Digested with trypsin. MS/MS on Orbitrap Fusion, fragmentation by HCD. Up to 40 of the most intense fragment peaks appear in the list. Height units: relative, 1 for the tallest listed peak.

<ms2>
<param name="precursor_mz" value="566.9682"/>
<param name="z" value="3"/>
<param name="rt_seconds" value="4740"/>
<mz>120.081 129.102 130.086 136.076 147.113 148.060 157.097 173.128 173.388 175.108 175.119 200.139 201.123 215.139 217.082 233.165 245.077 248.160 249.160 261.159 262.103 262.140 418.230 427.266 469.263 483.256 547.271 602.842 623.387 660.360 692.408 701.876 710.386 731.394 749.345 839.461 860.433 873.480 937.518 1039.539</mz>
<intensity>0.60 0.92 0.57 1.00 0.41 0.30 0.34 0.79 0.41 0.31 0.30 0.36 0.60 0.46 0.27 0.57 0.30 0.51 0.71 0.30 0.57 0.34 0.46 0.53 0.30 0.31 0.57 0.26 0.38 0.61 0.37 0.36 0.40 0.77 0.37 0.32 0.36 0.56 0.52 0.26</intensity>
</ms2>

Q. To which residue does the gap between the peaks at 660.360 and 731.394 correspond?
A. Here the gap is 71.034, a match for alanine (A) with its residue mass of 71.037.

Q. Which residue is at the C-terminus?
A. The residue is lysine (K).

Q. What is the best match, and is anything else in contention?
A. KLNAPVSEEALEGVDK
Est. probability: 99%
Could also be: none

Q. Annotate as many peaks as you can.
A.
- y1-H2O+, 129.102
- y7+, 731.394
- y6+, 660.360
- y1-NH3+, 130.086
- y5+, 547.271
- b4+, 427.266
- y4+, 418.230
- y1+, 147.113
- b6+, 623.387
- b7-H2O+, 692.408
- y8+, 860.433
- y2+, 262.140
- b8+, 839.461
- b10+, 1039.539

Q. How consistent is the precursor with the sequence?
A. The mass error is -0.5 ppm, as the calculated m/z is 566.9685.